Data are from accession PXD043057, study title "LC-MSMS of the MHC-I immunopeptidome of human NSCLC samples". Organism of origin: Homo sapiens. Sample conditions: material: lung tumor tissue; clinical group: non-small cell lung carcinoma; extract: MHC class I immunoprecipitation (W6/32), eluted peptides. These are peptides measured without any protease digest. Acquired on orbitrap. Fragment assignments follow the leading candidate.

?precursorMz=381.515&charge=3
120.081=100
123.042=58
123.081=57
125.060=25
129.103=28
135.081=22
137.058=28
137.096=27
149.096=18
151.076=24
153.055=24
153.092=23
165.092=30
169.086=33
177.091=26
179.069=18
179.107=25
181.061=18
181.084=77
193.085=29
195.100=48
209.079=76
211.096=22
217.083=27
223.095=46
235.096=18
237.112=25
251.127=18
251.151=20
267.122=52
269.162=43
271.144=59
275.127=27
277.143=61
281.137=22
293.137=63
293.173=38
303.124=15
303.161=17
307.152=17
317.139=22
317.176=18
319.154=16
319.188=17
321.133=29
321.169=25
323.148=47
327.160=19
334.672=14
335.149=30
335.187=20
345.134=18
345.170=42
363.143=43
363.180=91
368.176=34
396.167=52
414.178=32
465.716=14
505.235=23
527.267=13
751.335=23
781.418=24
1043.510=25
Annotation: [(217.083, "a2")]
Call: DEYHMVHLV
Probability: 60%
Runners-up: anything else, probability 40%